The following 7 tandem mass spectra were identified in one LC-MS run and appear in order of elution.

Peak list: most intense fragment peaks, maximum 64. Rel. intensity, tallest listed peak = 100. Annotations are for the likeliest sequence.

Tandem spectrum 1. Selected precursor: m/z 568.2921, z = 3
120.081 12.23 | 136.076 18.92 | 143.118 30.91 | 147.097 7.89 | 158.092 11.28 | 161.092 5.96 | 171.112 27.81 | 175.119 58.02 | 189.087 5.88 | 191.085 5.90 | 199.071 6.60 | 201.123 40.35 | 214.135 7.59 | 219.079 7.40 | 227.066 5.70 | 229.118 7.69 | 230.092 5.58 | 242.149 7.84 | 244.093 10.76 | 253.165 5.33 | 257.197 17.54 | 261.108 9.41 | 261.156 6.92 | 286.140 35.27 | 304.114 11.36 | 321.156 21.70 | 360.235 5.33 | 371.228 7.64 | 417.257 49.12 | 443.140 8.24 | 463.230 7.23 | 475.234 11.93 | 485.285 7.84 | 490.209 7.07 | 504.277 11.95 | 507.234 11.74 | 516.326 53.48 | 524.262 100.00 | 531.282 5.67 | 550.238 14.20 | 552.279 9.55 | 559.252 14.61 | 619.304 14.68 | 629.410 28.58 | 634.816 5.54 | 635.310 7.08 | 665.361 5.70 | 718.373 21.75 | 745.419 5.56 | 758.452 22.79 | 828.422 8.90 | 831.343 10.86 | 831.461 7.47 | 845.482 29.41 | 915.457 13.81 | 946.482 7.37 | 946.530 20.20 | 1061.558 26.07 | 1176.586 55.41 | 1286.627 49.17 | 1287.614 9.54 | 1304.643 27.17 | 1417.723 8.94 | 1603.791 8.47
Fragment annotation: 175.119 is y(1); 360.235 is y(3); 417.257 is y(4); 516.326 is y(5); 629.410 is y(6); 758.452 is y(7); 845.482 is y(8); 946.530 is y(9); 1061.558 is y(10); 531.282 is y(10)++; 1176.586 is y(11); 1304.643 is y(12); 1417.723 is y(13); 1603.791 is y(15); 171.112 is b(2); 286.140 is b(3); 158.092 is y(1)-NH3; 1287.614 is y(12)-NH3; 143.118 is a(2); 161.092 is internal-TS-CO; 189.087 is internal-TS; 201.123 is internal-DI-CO; 229.118 is internal-DI; 242.149 is internal-IQ; 244.093 is internal-QD; 304.114 is internal-DTS
Rank 1: VADIQDDTSEIVGGKR
Reliability: 99%
Next best: none found
Molecular formula: C70H119N21O28 | Intensity explained: 54%
Likely co-fragmented peptide: M(+15.99)ASYIFTER (2+, m/z 567.27): 219.079 is b(2); 552.279 is y(4); 665.361 is y(5); 828.422 is y(6); 915.457 is y(7)

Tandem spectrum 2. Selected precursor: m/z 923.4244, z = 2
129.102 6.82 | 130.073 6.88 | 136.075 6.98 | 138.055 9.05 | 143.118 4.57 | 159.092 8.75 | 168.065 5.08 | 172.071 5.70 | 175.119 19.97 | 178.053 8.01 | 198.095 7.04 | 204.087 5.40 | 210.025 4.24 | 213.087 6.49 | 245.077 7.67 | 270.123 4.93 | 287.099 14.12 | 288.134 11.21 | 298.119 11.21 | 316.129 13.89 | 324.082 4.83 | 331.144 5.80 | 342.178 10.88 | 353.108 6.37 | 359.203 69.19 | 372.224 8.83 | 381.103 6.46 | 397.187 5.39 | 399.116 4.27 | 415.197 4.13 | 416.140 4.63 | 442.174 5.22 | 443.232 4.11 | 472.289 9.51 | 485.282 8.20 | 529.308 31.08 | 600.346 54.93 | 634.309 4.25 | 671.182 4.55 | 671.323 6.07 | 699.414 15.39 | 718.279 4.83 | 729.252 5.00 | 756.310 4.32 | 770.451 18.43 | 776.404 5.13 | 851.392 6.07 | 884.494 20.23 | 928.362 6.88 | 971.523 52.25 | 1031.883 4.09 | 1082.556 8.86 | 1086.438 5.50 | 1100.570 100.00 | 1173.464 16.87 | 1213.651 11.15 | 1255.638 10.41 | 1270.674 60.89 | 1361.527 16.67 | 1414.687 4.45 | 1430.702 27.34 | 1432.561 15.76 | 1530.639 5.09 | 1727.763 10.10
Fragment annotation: 175.119 is y(1); 359.203 is y(3); 472.289 is y(4); 529.308 is y(5); 600.346 is y(6); 699.414 is y(7); 770.451 is y(8); 884.494 is y(9); 971.523 is y(10); 1100.570 is y(11); 1213.651 is y(12); 1270.674 is y(13); 1430.702 is y(14); 172.071 is b(2); 287.099 is b(3); 416.140 is b(4); 342.178 is y(3)-NH3; 1082.556 is y(11)-H2O; 399.116 is b(4)-NH3; 729.252 is b(7)-NH3; 245.077 is internal-DE; 331.144 is internal-C(+57.02)GI
Rank 1: GNDEC(+57.02)GIESNAVAGLPSR
Reliability: 99%
Next best: none found
Molecular formula: C73H120N24O30S | Intensity explained: 65%

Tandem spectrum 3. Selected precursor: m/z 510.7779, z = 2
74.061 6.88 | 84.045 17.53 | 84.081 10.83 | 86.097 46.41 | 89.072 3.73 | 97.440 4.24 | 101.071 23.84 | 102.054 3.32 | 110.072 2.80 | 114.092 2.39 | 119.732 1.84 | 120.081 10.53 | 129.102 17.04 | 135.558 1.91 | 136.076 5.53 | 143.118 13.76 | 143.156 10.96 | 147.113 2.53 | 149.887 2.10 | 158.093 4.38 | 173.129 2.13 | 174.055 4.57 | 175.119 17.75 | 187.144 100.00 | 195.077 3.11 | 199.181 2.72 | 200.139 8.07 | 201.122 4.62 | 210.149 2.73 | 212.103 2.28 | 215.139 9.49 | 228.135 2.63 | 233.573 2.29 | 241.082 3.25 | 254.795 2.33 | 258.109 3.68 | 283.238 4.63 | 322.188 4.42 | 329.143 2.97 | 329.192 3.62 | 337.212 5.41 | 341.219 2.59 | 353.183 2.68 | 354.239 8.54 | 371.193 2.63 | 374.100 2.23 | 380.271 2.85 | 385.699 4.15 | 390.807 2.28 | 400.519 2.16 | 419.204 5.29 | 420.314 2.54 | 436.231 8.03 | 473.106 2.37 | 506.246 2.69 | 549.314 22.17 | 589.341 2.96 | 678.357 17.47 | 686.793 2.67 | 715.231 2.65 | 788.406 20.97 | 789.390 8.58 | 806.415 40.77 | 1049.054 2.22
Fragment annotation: 175.119 is y(1); 322.188 is y(2); 436.231 is y(3); 549.314 is y(4); 678.357 is y(5); 806.415 is y(6); 215.139 is b(2); 158.093 is y(1)-NH3; 419.204 is y(3)-NH3; 788.406 is y(6)-H2O; 789.390 is y(6)-NH3; 74.061 is a(1); 187.144 is a(2); 200.139 is internal-LN-CO; 228.135 is internal-LN; 258.109 is internal-QE; 353.183 is internal-LQE-H2O; 371.193 is internal-LQE; 84.045 is imm(E-H2O); 86.097 is imm(L/I); 101.071 is imm(Q); 102.054 is imm(E); 120.081 is imm(F)
Rank 1: TLQELNFR
Reliability: 99%
Next best: none found
Molecular formula: C45H73N13O14 | Intensity explained: 70%

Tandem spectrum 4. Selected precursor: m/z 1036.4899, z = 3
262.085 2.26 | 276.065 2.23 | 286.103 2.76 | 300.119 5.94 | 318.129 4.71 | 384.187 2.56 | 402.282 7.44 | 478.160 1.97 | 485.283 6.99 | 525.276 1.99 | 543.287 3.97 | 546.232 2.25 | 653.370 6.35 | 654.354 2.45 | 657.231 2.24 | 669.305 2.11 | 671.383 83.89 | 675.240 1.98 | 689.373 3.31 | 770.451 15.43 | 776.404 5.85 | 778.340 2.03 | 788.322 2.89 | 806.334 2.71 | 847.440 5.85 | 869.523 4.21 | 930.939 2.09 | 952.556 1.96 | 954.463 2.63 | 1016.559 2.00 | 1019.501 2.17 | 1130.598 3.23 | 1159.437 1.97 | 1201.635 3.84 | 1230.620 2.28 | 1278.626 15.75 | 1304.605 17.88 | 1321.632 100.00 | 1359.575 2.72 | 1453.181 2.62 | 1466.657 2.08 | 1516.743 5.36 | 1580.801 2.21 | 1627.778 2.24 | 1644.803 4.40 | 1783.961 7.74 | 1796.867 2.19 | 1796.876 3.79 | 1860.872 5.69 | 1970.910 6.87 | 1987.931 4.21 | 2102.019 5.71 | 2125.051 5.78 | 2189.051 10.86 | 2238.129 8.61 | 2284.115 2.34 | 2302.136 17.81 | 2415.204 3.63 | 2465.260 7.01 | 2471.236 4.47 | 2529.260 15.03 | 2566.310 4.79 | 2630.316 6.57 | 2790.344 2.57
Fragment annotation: 402.282 is y(3); 671.383 is y(6); 770.451 is y(7); 869.523 is y(8); 1016.559 is y(9); 1130.598 is y(10); 1201.635 is y(11); 1516.743 is y(14); 1644.803 is y(15); 1860.872 is y(17); 930.939 is y(17)++; 2102.019 is y(19); 2189.051 is y(20); 2302.136 is y(21); 2415.204 is y(22); 2529.260 is y(24); 2630.316 is y(25); 2790.344 is y(26); 1453.181 is y(27)++; 318.129 is b(3); 478.160 is b(4); 806.334 is b(8); 653.370 is y(6)-H2O; 654.354 is y(6)-NH3; 952.556 is y(9)-CH4SO; 1580.801 is y(15)-CH4SO; 1627.778 is y(15)-NH3; 1796.876 is y(17)-CH4SO; 1970.910 is y(18)-H2O; 2125.051 is y(20)-CH4SO; 2238.129 is y(21)-CH4SO; 2284.115 is y(21)-H2O; 2465.260 is y(24)-CH4SO; 2566.310 is y(25)-CH4SO; 300.119 is b(3)-H2O; 675.240 is b(7)-H2O; 788.322 is b(8)-H2O; 778.340 is a(8); 262.085 is internal-C(+57.02)T; 276.065 is internal-DC(+57.02); 525.276 is internal-PGDRV
Rank 1: TTDC(+57.02)TGGILSIQTDQGEEANM(+15.99)VVPGDRVK
Reliability: 99%
Next best: none found
Molecular formula: C126H211N37O50S2 | Intensity explained: 58%

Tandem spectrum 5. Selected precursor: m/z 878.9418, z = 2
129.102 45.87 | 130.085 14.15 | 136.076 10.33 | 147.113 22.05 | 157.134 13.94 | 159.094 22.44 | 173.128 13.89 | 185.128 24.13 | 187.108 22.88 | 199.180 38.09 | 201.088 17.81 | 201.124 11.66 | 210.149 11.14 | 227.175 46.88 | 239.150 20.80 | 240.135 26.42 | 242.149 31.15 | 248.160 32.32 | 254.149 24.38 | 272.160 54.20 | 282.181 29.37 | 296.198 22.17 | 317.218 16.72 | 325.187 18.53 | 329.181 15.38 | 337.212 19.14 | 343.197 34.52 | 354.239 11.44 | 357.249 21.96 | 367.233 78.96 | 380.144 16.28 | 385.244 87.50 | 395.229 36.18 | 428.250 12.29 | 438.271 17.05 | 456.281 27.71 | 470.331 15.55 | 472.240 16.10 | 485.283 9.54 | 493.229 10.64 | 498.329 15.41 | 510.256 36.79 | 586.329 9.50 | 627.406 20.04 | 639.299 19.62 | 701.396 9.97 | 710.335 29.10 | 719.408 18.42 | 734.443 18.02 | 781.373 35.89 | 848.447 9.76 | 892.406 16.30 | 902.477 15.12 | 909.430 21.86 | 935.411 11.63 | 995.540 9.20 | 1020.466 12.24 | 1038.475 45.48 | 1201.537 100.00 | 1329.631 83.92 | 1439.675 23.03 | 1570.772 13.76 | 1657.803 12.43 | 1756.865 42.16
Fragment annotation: 147.113 is y(1); 248.160 is y(2); 395.229 is y(3); 510.256 is y(4); 639.299 is y(5); 710.335 is y(6); 781.373 is y(7); 909.430 is y(8); 1038.475 is y(9); 1201.537 is y(10); 1329.631 is y(11); 1570.772 is y(13); 1657.803 is y(14); 187.108 is b(2); 428.250 is b(4); 719.408 is b(6); 848.447 is b(7); 129.102 is y(1)-H2O; 130.085 is y(1)-NH3; 493.229 is y(4)-NH3; 892.406 is y(8)-NH3; 1020.466 is y(9)-H2O; 1439.675 is y(12)-H2O; 282.181 is b(3)-H2O; 701.396 is b(6)-H2O; 1756.865 is precursor; 173.128 is internal-SL-CO; 201.088 is internal-AE; 201.124 is internal-SL; 242.149 is internal-LQ; 329.181 is internal-SLQ; 136.076 is imm(Y)
Rank 1: VSLQKYEQAAEDFTK
Reliability: 99%
Next best: none found
Molecular formula: C78H121N19O27 | Intensity explained: 52%

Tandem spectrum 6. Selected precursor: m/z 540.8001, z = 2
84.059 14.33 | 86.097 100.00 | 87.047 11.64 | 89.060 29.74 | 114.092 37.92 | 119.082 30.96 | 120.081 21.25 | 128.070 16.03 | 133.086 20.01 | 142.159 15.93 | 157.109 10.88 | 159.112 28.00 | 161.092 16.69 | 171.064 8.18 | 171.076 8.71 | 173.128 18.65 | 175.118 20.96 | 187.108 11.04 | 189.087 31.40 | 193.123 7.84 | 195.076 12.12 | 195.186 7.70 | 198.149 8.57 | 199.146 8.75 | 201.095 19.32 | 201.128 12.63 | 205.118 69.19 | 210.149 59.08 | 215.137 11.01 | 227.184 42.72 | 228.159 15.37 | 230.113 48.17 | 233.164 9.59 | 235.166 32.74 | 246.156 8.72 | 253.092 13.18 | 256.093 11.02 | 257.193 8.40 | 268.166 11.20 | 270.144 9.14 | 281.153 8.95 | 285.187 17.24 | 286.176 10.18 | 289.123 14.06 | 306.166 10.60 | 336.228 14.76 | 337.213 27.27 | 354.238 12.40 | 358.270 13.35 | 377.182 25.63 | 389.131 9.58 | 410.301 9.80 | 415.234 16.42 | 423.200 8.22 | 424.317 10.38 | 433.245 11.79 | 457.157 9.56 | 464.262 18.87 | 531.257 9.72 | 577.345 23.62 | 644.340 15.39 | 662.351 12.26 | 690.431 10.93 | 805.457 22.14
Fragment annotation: 205.118 is y(2); 306.166 is y(3); 230.113 is b(2); 377.182 is b(3); 662.351 is b(6); 187.108 is y(2)-H2O; 644.340 is b(6)-H2O; 268.166 is internal-ITA-H2O; 286.176 is internal-ITA; 433.245 is internal-FITA; 86.097 is imm(L/I); 120.081 is imm(F)
Rank 1: TQFITAITSV
Reliability: 99%
Next best: none found
Molecular formula: C49H81N11O16 | Intensity explained: 28%

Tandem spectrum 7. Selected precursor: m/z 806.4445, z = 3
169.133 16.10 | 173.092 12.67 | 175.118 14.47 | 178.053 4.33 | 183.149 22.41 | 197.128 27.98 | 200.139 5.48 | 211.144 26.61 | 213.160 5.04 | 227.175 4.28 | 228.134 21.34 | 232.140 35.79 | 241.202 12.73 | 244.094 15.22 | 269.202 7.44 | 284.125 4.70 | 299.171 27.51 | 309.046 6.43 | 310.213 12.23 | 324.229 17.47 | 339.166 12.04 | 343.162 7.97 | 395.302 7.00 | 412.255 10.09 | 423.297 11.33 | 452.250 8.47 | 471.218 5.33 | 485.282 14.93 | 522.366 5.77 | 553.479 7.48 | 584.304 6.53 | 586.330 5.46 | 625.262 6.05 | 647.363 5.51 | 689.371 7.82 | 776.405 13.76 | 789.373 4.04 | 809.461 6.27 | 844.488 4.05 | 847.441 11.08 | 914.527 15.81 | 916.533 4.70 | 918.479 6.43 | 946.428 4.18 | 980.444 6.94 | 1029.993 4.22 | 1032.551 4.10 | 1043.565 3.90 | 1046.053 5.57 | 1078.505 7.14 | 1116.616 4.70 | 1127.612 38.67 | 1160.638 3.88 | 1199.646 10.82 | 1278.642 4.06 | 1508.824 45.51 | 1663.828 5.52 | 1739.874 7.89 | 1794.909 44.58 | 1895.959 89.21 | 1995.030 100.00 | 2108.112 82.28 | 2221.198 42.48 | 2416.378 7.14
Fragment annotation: 175.118 is y(1); 232.140 is y(2); 1508.824 is y(13); 1794.909 is y(16); 1895.959 is y(17); 1995.030 is y(18); 2108.112 is y(19); 2221.198 is y(20); 197.128 is b(2); 310.213 is b(3); 423.297 is b(4); 522.366 is b(5); 809.461 is y(7)-NH3; 1043.565 is y(9)-NH3; 1046.053 is y(19)-NH3++; 169.133 is a(2); 395.302 is a(4); 183.149 is internal-PI-CO; 211.144 is internal-PI; 213.160 is internal-IV; 227.175 is internal-II; 324.229 is internal-PII
Rank 1: VPIIVTGNDFSTLYAPLIRDGR
Reliability: 90%
Next best: none found
Molecular formula: C110H177N29O32 | Intensity explained: 62%

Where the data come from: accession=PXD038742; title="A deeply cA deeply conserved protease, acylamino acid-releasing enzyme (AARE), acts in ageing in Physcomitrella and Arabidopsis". Sample details: organism: Physcomitrella patens. The digesting enzyme was trypsin. The peptides were measured on Q Exactive.